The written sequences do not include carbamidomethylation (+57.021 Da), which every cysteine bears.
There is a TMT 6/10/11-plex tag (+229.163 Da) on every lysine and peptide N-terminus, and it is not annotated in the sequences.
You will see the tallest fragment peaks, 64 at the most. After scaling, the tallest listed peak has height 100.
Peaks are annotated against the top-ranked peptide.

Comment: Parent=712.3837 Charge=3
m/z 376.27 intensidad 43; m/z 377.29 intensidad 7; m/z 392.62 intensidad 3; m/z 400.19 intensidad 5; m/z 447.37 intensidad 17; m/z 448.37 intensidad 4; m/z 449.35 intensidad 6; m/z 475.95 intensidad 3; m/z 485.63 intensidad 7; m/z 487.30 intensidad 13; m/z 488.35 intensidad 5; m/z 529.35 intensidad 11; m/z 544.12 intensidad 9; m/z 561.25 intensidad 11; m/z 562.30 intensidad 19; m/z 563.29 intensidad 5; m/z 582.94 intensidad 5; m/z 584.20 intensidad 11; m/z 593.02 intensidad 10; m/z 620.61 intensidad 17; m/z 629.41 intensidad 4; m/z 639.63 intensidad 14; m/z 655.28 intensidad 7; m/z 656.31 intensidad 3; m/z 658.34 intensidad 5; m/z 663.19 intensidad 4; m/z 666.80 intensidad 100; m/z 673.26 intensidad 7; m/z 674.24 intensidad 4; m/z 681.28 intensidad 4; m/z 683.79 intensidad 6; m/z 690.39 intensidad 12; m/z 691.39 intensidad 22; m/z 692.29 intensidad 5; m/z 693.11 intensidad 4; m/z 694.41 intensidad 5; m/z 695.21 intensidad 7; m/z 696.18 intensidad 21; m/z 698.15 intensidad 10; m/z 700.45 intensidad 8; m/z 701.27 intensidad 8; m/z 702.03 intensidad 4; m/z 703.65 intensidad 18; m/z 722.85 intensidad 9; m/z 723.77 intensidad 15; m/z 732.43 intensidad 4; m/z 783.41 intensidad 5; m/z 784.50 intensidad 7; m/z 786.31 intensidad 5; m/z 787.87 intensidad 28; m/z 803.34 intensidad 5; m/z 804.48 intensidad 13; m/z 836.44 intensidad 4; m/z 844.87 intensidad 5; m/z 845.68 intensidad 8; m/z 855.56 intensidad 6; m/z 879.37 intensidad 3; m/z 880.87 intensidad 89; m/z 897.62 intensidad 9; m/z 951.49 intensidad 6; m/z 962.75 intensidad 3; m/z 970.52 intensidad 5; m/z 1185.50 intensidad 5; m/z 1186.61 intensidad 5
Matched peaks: 376.27 (y1); 447.37 (y2); 561.25 (y3); 690.39 (y4); 400.19 (b2); 487.30 (b3); 784.50 (b6); 855.56 (b7); 970.52 (b8); 529.35 (b9++); 1185.50 (b10); 666.80 (b11++); 723.77 (b12++); 787.87 (b13++); 844.87 (b14++); 880.87 (b15++); 584.20 (b10-H2O++ or b4); 377.29 (y1 iso1); 448.37 (y2 iso1); 488.35 (b3 iso1)
Hits:
1. GLSPAQ[Deamidated]ADSQFLENAK [0.95]
Formula: C88[13C]8H153N21[15N]2O31
Monoisotopic mass: 2134.1312 Da
Mass error: -0.9 ppm
Matched intensity: 54%
Backbone bonds with an ion: 12 of 15
Protein's organism: Homo sapiens
Measured neutral mass: 2134.129 Da
Residues whose order the peaks leave open: G1-L2, P4-Q6

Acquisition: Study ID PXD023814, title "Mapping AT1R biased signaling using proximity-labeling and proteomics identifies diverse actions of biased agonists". In terms of species, the sample is from Homo sapiens. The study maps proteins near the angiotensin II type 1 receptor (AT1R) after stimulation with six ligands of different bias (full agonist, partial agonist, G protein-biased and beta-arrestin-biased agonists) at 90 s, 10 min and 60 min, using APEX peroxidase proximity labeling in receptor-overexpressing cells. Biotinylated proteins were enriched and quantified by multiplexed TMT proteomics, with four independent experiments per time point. The digest was prepared with trypsin. These are CID spectra. Low-resolution MS/MS; allow 0.5 m/z on fragment masses.